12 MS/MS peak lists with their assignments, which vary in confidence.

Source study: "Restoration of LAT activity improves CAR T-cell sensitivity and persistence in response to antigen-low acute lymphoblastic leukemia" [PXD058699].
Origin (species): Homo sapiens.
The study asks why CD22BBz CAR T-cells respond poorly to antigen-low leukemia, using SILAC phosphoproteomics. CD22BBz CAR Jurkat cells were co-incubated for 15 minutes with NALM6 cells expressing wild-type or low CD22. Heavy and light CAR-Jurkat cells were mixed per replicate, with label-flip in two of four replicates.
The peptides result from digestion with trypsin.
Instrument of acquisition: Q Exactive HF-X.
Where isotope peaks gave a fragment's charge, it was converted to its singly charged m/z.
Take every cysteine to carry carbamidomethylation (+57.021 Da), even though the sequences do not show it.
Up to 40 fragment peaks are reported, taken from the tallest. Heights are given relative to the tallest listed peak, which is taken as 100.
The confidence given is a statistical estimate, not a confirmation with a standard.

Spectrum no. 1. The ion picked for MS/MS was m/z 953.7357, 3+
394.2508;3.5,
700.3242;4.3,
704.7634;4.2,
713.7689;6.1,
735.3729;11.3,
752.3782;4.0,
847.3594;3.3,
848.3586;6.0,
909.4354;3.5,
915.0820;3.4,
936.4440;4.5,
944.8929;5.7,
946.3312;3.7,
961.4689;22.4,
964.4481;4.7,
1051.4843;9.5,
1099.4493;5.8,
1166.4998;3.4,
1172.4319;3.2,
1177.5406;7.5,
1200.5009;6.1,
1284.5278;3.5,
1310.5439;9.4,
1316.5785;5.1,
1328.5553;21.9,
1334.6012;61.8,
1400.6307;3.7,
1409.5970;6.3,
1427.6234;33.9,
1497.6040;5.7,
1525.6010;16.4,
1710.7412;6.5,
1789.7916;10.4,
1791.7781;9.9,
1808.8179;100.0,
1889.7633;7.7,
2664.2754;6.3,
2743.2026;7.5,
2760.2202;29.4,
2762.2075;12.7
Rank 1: R[Label:13C(6)]GGGDEES[Phospho]GEHTQVPADSPDSQEEQK[Label:2H(4)]
Confidence: medium
Alternative assignments: R[Label:13C(6)]GGGDEESGEHT[Phospho]QVPADSPDSQEEQK[Label:2H(4)] (very low)
Too few site-determining ions to place the modification firmly.
Neutral mass: 2858.185 Da
What each peak is for the leading candidate:
752.38	y6
964.45	y8
1051.48	y9
1166.50	y10
1334.60	y12
713.77	b13++
1525.60	b14
847.36	b16++
1316.58	y12-H2O
1099.45	b11-H3PO4
1200.50	b12-H3PO4
1328.56	b13-H3PO4
704.76	b13-H2O++
1427.62	b14-H3PO4
1710.74	b17-H3PO4
1497.60	a14

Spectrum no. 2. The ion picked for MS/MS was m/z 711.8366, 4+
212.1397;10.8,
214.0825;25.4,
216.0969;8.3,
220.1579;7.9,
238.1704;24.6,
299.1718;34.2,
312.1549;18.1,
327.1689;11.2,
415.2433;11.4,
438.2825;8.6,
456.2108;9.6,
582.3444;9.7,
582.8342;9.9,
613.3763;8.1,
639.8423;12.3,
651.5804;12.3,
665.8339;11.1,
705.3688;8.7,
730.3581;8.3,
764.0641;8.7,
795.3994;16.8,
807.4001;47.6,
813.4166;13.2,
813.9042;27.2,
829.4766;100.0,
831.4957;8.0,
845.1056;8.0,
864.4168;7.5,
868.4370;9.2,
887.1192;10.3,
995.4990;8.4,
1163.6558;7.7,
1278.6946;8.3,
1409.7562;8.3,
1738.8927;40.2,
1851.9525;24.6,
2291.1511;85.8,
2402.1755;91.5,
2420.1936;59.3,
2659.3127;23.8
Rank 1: SGS[Phospho]LESQSHLLSEMDSDK[Label:2H(4)]PFFSLSK[Label:2H(4)]
Confidence: low
Alternative assignments: S[Phospho]GSLESQSHLLSEMDSDK[Label:2H(4)]PFFSLSK[Label:2H(4)] (very low); SGSLESQS[Phospho]HLLSEMDSDK[Label:2H(4)]PFFSLSK[Label:2H(4)] (very low); SGSLES[Phospho]QSHLLSEMDSDK[Label:2H(4)]PFFSLSK[Label:2H(4)] (very low)
Too few site-determining ions to place the modification firmly.
Neutral mass: 2843.317 Da
What each peak is for the leading candidate:
238.17	y2
438.28	y4
829.48	y7
415.24	y7++
1163.66	y10
1278.69	y11
639.84	y11++
705.37	y12++
813.42	y14++
1738.89	y15
1851.95	y16
2291.15	y20
2420.19	y21
807.40	y21+++
845.11	y22+++
220.16	y2-H2O
2402.18	y21-H2O
2659.31	y24-H3PO4
214.08	b3-H3PO4
327.17	b4-H3PO4
456.21	b5-H3PO4
216.10	int. SQ

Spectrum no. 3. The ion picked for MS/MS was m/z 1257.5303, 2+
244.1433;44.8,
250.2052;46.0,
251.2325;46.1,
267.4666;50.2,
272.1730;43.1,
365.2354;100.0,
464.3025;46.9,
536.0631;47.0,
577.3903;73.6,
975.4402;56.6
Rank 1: EQEAWEEATSEDS[Phospho]S[Phospho]VVIVDVK[Label:2H(4)]
Confidence: very low
Alternative assignments: EQEAWEEATS[Phospho]EDSS[Phospho]VVIVDVK[Label:2H(4)] (very low); EQEAWEEAT[Phospho]SEDSS[Phospho]VVIVDVK[Label:2H(4)] (very low); EQEAWEEATS[Phospho]EDS[Phospho]SVVIVDVK[Label:2H(4)] (very low)
Too few site-determining ions to place the modification firmly.
Neutral mass: 2513.046 Da
What each peak is for the leading candidate:
250.21	y2
365.24	y3
464.30	y4
577.39	y5

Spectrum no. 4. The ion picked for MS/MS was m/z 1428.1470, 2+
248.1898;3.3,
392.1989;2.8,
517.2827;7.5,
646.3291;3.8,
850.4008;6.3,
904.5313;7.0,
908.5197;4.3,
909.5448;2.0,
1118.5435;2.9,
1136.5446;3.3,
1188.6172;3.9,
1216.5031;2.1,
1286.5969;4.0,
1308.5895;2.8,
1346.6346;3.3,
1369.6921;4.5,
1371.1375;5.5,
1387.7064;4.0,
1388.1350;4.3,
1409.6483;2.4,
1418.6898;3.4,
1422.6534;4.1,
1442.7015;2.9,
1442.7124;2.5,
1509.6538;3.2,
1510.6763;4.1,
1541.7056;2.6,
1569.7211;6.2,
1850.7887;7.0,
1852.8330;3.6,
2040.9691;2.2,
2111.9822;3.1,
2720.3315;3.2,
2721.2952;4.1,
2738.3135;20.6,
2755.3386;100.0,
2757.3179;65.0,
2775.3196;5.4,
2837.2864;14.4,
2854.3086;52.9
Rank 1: R[Label:13C(6)]NDEITDESLENFPSSTVAGGSQS[Phospho]PK[Label:2H(4)]
Confidence: low
Alternative assignments: R[Label:13C(6)]NDEITDESLENFPSSTVAGGS[Phospho]QSPK[Label:2H(4)] (very low)
Too few site-determining ions to place the modification firmly.
Neutral mass: 2854.279 Da
What each peak is for the leading candidate:
248.19	y2
1286.60	y13
392.20	b3
850.40	b7
1308.59	b11
1422.65	b12
1569.72	b13
2040.97	b18
2111.98	b19
1188.62	y13-H3PO4

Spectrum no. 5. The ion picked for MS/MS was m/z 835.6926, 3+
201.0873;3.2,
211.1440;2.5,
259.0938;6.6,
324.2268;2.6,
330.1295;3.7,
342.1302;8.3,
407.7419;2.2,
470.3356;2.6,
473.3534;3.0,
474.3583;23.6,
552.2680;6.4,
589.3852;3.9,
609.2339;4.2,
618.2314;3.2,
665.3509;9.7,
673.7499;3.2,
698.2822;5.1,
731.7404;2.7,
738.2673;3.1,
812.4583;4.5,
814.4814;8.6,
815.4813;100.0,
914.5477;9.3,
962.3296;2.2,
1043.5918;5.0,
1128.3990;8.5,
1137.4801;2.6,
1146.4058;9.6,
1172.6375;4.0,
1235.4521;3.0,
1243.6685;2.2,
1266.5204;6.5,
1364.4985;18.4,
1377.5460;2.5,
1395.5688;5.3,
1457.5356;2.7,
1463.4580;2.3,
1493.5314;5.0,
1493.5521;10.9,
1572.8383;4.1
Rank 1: VSGDS[Phospho]S[Phospho]HTETTAEEVPEDPLLK[Label:2H(4)]
Confidence: very low
Alternative assignments: VS[Phospho]GDS[Phospho]SHTETTAEEVPEDPLLK[Label:2H(4)] (very low); VS[Phospho]GDSS[Phospho]HTETTAEEVPEDPLLK[Label:2H(4)] (very low); VSGDS[Phospho]SHT[Phospho]ETTAEEVPEDPLLK[Label:2H(4)] (very low)
Too few site-determining ions to place the modification firmly.
Neutral mass: 2504.056 Da
What each peak is for the leading candidate:
474.36	y4
589.39	y5
815.48	y7
914.55	y8
1043.59	y9
1172.64	y10
1243.67	y11
731.74	b13++
962.33	b9-H3PO4
1235.45	b12-H3PO4
618.23	b12-H3PO4++
1364.50	b13-H3PO4
1493.55	b14-H3PO4
201.09	int. AE
211.14	int. PL
259.09	int. EE
324.23	int. PLL
330.13	int. AEE
342.13	int. PED
552.27	int. PEDPL
665.35	int. PEDPLL

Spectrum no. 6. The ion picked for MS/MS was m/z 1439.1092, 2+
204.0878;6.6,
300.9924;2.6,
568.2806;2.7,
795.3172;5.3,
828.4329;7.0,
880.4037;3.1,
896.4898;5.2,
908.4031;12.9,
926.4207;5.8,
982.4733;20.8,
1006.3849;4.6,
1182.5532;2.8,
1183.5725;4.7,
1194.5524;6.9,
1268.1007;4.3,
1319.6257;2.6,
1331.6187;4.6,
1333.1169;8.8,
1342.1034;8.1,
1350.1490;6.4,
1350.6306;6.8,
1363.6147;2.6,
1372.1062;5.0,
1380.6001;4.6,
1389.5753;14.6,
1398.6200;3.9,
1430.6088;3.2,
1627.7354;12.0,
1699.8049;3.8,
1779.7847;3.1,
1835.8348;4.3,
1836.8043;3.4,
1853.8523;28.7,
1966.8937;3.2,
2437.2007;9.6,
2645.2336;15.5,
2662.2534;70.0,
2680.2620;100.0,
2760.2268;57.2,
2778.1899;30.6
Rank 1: EDS[Phospho]R[Label:13C(6)]GS[Phospho]LIPEGATGFPDQGNTGENTR[Label:13C(6)]
Confidence: fairly high
Alternative assignments: -
Modified residues: phosphorylation on S3, a heavy SILAC label on R4, phosphorylation on S6 and a heavy SILAC label on R26
Calculated mass: 2876.2054 Da
Backbone bonds with an ion: 6 of 25
Neutral mass: 2876.204 Da
What each peak is:
982.47	y9
1194.55	y11
1398.62	y13
1627.74	y16
1853.85	y18
1966.89	y19
1380.60	y13-H2O
1835.83	y18-H2O
1836.80	y18-NH3
1268.10	y24-H3PO4++
926.42	b8-H3PO4
1006.38	b8-H2O
1430.61	p-NH3++

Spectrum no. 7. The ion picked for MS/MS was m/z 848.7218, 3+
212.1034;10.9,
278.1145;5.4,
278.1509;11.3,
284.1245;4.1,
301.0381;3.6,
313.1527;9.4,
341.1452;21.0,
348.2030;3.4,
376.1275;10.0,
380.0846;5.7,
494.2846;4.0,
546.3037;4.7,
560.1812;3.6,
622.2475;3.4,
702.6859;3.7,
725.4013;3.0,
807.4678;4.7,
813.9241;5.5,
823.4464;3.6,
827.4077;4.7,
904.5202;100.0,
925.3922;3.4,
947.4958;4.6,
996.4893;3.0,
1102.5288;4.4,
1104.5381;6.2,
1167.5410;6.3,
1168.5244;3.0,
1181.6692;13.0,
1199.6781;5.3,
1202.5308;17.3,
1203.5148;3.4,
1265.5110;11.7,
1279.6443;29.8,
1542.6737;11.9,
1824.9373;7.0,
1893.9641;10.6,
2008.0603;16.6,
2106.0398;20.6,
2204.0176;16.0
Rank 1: GPGEPDS[Phospho]PTPLHPPT[Phospho]PPILSTDR[Label:13C(6)]
Confidence: medium
Alternative assignments: GPGEPDSPT[Phospho]PLHPPT[Phospho]PPILSTDR[Label:13C(6)] (very low)
Too few site-determining ions to place the modification firmly.
Neutral mass: 2543.144 Da
What each peak is for the leading candidate:
807.47	y7
904.52	y8
1279.64	y11
813.92	y14++
1824.94	y16
2204.02	y19
212.10	b3
341.15	b4
1265.51	b12
494.28	y9-H3PO4++
1181.67	y11-H3PO4
1893.96	y17-H3PO4
2106.04	y19-H3PO4
622.25	b7-H3PO4
1167.54	b12-H3PO4
1542.67	b15-H3PO4
313.15	a4
284.12	int. PGE
348.20	int. PLH
376.13	int. PPT[Phospho]
380.08	int. PDS[Phospho]
546.30	int. PTPLH

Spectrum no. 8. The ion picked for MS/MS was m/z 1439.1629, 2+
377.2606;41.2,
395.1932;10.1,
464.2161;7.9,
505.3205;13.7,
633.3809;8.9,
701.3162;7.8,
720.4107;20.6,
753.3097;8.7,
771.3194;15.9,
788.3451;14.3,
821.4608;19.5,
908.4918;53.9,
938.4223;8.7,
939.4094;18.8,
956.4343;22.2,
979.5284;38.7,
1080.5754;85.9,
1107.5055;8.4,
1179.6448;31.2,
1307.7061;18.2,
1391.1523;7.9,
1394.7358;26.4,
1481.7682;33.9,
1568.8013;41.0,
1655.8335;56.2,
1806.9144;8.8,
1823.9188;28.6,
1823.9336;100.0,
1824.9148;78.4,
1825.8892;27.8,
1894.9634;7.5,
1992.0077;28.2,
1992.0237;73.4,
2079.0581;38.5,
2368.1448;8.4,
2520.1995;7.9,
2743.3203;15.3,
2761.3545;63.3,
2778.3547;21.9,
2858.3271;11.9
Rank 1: QLS[Phospho]TSSDSPAPASSSSQVTASTSQQPVR[Label:13C(6)]
Confidence: very low
Alternative assignments: QLST[Phospho]SSDSPAPASSSSQVTASTSQQPVR[Label:13C(6)] (very low); QLSTS[Phospho]SDSPAPASSSSQVTASTSQQPVR[Label:13C(6)] (very low); QLSTSSDS[Phospho]PAPASSSSQVTASTSQQPVR[Label:13C(6)] (very low)
Too few site-determining ions to place the modification firmly.
Neutral mass: 2876.311 Da
What each peak is for the leading candidate:
377.26	y3
505.32	y4
633.38	y5
720.41	y6
821.46	y7
908.49	y8
979.53	y9
1080.58	y10
1179.64	y11
1307.71	y12
1394.74	y13
1481.77	y14
1568.80	y15
1655.83	y16
1823.92	y18
1894.96	y19
1992.01	y20
2079.06	y21
2368.14	y24
701.32	b7-H3PO4
788.35	b8-H3PO4
956.43	b10-H3PO4

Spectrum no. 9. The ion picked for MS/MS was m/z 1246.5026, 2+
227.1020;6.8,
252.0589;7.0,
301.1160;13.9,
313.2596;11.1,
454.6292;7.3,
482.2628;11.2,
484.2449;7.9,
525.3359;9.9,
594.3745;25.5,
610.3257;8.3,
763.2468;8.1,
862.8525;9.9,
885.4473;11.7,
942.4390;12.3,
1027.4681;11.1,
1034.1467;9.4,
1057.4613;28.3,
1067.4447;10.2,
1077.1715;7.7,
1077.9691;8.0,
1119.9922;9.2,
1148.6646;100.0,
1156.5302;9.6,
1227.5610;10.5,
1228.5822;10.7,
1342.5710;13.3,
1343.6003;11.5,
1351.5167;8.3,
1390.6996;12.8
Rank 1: NADMSEDMQQDAVDCATQAMEK[Label:2H(4)]
Confidence: fairly high
Alternative assignments: -
Modified residues: a SILAC label on K22
Calculated mass: 2490.9909 Da
Backbone bonds with an ion: 9 of 21
Neutral mass: 2490.991 Da
What each peak is:
482.26	y4
610.33	y5
942.44	y8
1057.46	y9
1156.53	y10
1227.56	y11
1342.57	y12
301.12	b3
763.25	b7

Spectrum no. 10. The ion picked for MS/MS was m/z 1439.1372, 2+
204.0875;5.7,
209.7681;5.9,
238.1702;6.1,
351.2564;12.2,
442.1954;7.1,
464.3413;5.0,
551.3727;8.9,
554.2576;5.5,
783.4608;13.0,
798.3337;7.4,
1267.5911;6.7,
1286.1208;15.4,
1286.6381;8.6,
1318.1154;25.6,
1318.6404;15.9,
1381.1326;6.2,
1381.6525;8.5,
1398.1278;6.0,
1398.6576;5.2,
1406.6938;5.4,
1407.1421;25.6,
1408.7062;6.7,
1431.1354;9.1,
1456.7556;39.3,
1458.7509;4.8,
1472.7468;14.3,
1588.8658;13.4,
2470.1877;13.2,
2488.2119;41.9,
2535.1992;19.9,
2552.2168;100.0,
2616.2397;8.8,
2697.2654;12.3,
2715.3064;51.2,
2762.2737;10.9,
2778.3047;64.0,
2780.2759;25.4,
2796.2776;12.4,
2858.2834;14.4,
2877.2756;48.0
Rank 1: S[Phospho]GTPTQDEMM[Oxidation]DK[Label:2H(4)]PTSSSVDTMSLLSK[Label:2H(4)]
Confidence: low
Alternative assignments: S[Phospho]GTPTQDEM[Oxidation]MDK[Label:2H(4)]PTSSSVDTMSLLSK[Label:2H(4)] (very low); SGT[Phospho]PTQDEM[Oxidation]MDK[Label:2H(4)]PTSSSVDTMSLLSK[Label:2H(4)] (very low)
Too few site-determining ions to place the modification firmly.
Neutral mass: 2876.260 Da
What each peak is for the leading candidate:
238.17	y2
351.26	y3
464.34	y4
551.37	y5
783.46	y7
1456.76	y14
1588.87	y15
2552.22	y23
2488.21	y23-CH4SO
2535.20	y23-NH3
1267.59	y23-H2O++
1318.12	y24-H2O++
554.26	b6-H3PO4
798.33	b8-H3PO4
1407.14	p-CH4SO++
2877.28	p
442.20	int. PTQD

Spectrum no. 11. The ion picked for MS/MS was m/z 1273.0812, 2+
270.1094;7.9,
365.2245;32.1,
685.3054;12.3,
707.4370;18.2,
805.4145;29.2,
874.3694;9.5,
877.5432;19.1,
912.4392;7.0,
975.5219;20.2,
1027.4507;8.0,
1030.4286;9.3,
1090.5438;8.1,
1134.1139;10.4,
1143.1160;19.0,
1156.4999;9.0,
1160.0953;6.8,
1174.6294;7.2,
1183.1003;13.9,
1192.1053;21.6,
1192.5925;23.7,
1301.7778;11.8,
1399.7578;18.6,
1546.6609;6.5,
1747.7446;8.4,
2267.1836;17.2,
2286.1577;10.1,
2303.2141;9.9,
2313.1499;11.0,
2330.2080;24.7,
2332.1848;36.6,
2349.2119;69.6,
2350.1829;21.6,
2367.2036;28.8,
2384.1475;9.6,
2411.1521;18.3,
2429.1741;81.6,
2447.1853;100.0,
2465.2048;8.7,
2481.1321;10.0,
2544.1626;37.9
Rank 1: AGM[Oxidation]SSNQSISS[Phospho]PVLDAVPR[Label:13C(6)]T[Phospho]PSR[Label:13C(6)]
Confidence: very low
Alternative assignments: AGM[Oxidation]S[Phospho]SNQSISSPVLDAVPR[Label:13C(6)]T[Phospho]PSR[Label:13C(6)] (very low); AGM[Oxidation]SS[Phospho]NQSISSPVLDAVPR[Label:13C(6)]T[Phospho]PSR[Label:13C(6)] (very low); AGM[Oxidation]SSNQS[Phospho]ISSPVLDAVPR[Label:13C(6)]T[Phospho]PSR[Label:13C(6)] (very low)
Too few site-determining ions to place the modification firmly.
Neutral mass: 2544.148 Da
What each peak is for the leading candidate:
365.22	y3
805.41	y6
975.52	y8
1090.54	y9
1399.76	y12
707.44	y6-H3PO4
877.54	y8-H3PO4
1301.78	y12-H3PO4
874.37	b9-H2O

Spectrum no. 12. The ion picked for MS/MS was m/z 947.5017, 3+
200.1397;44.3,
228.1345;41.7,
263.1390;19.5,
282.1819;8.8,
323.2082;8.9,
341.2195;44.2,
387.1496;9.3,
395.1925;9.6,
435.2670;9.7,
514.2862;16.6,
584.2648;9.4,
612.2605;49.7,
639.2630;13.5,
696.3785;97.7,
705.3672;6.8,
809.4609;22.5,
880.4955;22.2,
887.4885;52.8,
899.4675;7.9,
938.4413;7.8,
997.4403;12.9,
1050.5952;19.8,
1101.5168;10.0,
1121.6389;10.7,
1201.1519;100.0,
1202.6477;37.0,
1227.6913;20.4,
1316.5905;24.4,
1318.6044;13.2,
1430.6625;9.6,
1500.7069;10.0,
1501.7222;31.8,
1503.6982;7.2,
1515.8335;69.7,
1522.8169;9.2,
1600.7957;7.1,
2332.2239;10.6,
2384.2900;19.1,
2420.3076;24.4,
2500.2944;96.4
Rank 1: NLLPAYR[Label:13C(6)]PNLS[Phospho]PPAEAGLALPPTGYR[Label:13C(6)]
Confidence: fairly high
Alternative assignments: -
Modified residues: a heavy SILAC label on R7, phosphorylation on S11 and a heavy SILAC label on R26
Calculated mass: 2839.4825 Da
Backbone bonds with an ion: 9 of 25
Neutral mass: 2839.483 Da
What each peak is:
696.38	y6
809.46	y7
880.50	y8
1050.60	y10
1121.64	y11
1515.83	y15
2332.22	y21
2500.29	y23
228.13	b2
341.22	b3
323.21	b3-H2O
514.29	b9-H2O++
1227.69	b11-H3PO4
200.14	a2
282.18	int. LPA
395.19	int. PPAE